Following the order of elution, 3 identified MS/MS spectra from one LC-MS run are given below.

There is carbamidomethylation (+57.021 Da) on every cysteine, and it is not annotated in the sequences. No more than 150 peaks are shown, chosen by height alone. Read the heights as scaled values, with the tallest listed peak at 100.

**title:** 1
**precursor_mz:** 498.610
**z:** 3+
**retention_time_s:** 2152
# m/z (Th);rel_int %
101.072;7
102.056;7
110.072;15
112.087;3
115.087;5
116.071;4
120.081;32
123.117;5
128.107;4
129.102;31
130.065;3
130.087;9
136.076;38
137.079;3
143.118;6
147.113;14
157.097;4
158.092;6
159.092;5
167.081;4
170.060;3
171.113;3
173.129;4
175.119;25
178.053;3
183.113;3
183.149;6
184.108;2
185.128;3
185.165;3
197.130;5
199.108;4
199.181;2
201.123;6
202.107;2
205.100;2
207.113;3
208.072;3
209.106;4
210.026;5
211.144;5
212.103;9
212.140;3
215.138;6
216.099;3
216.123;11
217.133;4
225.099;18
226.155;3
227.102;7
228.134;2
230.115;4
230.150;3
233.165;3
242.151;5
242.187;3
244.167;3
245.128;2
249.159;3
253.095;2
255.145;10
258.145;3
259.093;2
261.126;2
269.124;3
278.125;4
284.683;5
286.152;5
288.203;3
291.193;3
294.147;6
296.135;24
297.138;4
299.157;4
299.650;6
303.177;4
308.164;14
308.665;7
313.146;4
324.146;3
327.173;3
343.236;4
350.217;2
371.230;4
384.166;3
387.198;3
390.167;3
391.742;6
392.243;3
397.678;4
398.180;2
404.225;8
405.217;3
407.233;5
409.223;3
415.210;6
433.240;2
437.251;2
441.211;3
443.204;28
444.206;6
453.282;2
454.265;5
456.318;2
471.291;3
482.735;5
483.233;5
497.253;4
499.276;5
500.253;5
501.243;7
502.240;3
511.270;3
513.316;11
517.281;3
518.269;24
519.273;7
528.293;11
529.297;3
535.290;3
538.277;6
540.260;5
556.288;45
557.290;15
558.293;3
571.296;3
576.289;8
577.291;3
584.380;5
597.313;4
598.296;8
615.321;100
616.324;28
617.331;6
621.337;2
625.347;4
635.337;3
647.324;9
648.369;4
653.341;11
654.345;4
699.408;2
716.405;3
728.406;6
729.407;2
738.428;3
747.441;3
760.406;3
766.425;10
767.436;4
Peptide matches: {"SHAFLPIIPNTQR": "highly likely"}
Molecular formula: C68H108N20O18; Matched intensity: 56%; Cleavages seen: 11 of 12; Taxon: Homo sapiens
Matched peaks: y5 = 615.32; b5 = 556.29; imm. F = 120.08; b4 = 443.20; y5 13C = 616.32; y1 = 175.12; y4 = 518.27; b3 = 296.14; b2 = 225.10; imm. H = 110.07; b5 13C = 557.29; y5++ = 308.16; a5 = 528.29; b6 = 653.34; b7 = 766.43; int PN = 212.10; y5-NH3 = 598.30; y3 = 404.23; imm. Q = 101.07; y4-NH3 = 501.24; y5++ 13C = 308.67; y4 13C = 519.27; b4 13C = 444.21; y5-NH3++ = 299.65; y6 = 728.41; y1-NH3 = 158.09; b5-H2O = 538.28; a4 = 415.21; int LP-CO = 183.15; y5 13C2 = 617.33; y2-NH3 = 286.15; int LP = 211.14; y4-H2O = 500.25; y2 = 303.18; b6 13C = 654.35; b3-H2O = 278.13; y5-H2O++ = 299.16; b3 13C = 297.14; int HA = 209.11; y5-H2O = 597.31; int TQ = 230.12; a6 = 625.35; imm. R-NH3 = 112.09; int NT = 216.10; int PNTQ = 441.21; a5 13C = 529.30; b6++ = 327.17; b5 13C2 = 558.29; a7 = 738.43; y3-NH3 = 387.20; b6-H2O = 635.34; y6 13C = 729.41; int PN-CO = 184.11

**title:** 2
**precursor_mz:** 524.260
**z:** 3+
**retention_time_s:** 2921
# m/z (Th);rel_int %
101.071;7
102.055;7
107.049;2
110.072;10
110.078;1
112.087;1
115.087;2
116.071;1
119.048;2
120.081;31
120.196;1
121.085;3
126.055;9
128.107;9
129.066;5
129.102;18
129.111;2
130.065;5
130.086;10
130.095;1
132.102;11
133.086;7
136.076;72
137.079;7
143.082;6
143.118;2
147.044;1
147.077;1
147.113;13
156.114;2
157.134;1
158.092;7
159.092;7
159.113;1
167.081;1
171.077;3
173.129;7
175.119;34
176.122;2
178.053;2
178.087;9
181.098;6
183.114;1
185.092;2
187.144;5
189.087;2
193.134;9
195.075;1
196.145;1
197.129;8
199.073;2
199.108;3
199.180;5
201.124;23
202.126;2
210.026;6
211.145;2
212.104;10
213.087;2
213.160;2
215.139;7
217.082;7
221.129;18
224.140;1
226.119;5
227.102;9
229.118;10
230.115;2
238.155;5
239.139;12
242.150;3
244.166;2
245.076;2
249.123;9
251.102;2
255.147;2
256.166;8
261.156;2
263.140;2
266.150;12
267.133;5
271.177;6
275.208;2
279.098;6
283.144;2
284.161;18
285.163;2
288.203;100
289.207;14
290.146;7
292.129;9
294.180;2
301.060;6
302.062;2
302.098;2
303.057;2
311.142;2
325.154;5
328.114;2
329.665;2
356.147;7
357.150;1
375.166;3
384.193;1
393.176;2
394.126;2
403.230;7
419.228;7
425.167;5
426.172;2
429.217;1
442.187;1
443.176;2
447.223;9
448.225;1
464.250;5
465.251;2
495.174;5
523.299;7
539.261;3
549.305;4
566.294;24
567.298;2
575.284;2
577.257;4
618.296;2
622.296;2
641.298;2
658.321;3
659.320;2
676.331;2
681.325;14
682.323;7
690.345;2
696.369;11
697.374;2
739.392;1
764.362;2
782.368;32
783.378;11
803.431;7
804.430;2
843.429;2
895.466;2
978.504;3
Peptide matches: {"[+42.0106]-QLYQTLTDYDIR": "highly likely"}
Molecular formula: C70H107N17O24; Matched intensity: 56%; Cleavages seen: 11 of 11
Matched peaks: y2 = 288.20; imm. Y = 136.08; y1 = 175.12; y6 = 782.37; y4 = 566.29; int DI-CO = 201.12; b2 = 284.16; y5 = 681.33; y2 13C = 289.21; b2-H2O = 266.15; y6 13C = 783.38; int DI = 229.12; int QT-H2O = 212.10; b3 = 447.22; int YQ = 292.13; a2 = 256.17; int TL-H2O = 197.13; y3 = 403.23; a3 = 419.23; y1-NH3 = 158.09; imm. Y 13C = 137.08; imm. Q = 101.07; int TD = 217.08; y5 13C = 682.32; int TL = 215.14; a1 = 143.08; y2-NH3 = 271.18; int DY = 279.10; b2-NH3 = 267.13; int TL-CO = 187.14; int TDYD = 495.17; int YQT-H2O = 375.17; b1 = 171.08; b5-H2O = 658.32; y4 13C = 567.30; int DYD = 394.13; int DY-CO = 251.10; int TD-H2O = 199.07; int TD-CO = 189.09; int YQT = 393.18; int QT = 230.12; int DI-CO 13C = 202.13; y1 13C = 176.12; y6-H2O = 764.36; b5 = 676.33; b4 = 575.28; b2 13C = 285.16; b3 13C = 448.23; imm. R-NH3 = 112.09; b3-H2O = 429.22

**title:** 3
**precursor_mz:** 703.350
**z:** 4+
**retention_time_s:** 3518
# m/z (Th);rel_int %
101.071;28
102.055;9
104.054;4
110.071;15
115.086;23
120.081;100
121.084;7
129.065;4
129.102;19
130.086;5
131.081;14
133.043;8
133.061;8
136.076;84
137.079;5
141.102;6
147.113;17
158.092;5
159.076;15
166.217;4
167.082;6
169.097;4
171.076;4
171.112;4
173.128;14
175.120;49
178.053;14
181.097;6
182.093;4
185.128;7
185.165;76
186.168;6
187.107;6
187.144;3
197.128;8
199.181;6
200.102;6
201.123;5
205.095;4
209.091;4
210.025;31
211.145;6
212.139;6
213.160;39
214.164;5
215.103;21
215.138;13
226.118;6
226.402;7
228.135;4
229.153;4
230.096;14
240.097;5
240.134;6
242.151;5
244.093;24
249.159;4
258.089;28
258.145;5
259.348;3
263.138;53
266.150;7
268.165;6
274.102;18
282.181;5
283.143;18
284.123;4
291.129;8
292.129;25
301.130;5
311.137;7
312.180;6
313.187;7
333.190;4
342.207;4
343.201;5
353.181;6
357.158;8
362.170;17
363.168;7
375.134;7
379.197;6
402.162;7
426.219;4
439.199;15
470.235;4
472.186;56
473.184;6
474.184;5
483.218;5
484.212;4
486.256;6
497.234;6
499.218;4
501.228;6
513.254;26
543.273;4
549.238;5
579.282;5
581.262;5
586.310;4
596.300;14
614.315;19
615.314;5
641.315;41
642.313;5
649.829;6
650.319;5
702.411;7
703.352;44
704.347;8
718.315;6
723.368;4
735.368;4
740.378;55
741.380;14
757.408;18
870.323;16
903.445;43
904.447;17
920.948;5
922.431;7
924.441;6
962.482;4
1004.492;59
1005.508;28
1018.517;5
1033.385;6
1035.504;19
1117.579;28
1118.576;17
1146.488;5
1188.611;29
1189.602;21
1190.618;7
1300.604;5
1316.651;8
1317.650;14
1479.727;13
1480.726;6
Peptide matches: {"VISADQPCVDVFYQALTYVQSNHR": "highly likely"}
Molecular formula: C124H188N34O39S; Matched intensity: 69%; Cleavages seen: 16 of 23; Taxon: Homo sapiens
Matched peaks: imm. F = 120.08; imm. Y = 136.08; a2 = 185.17; y8 = 1004.49; int PCVD = 472.19; y6 = 740.38; int YV = 263.14; y1 = 175.12; y7 = 903.45; y5 = 641.32; b2 = 213.16; y10 = 1188.61; y9 = 1117.58; imm. Q = 101.07; int PC = 258.09; y4 = 513.25; int YQ = 292.13; int DQ = 244.09; int VD = 215.10; b6 = 614.32; int SAD = 274.10; int FY-CO = 283.14; y7 13C = 904.45; y9 13C = 1118.58; int DVF = 362.17; int SA = 159.08; int FYQ = 439.20; imm. H = 110.07; int PC-CO = 230.10; int SA-CO = 131.08; y6 13C = 741.38; b6-H2O = 596.30; int IS-CO = 173.13; y12 = 1479.73; int LT = 215.14; int PCV = 357.16; y11 = 1316.65; imm. C(cam) = 133.04; int LT-H2O = 197.13; int FY = 311.14; int YQA = 363.17; int AL = 185.13; imm. F 13C = 121.08; int SADQ = 402.16; int CVD = 375.13; int QAL = 313.19; int VD-CO = 187.11; int QA = 200.10; y2 = 312.18; y11-H2O++ = 649.83; y12 13C = 1480.73; a2 13C = 186.17; int QP = 226.12; b5 = 486.26; imm. Y 13C = 137.08; b3-H2O = 282.18; y11-NH3++ = 650.32; int IS = 201.12; y5 13C = 642.31; b2 13C = 214.16; b6 13C = 615.31; y15++ = 920.95; y1-NH3 = 158.09; y3 = 426.22; int VQ = 228.14; int LT-CO = 187.14

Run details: The specimen is from Homo sapiens. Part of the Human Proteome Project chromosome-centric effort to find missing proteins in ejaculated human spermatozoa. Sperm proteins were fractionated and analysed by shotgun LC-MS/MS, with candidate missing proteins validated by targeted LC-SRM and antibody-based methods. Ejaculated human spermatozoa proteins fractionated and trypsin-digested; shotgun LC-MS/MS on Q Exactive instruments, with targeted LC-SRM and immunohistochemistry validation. Sample conditions: material: ejaculated spermatozoa. The protein sample was treated with trypsin for digestion. Fragmentation type: HCD.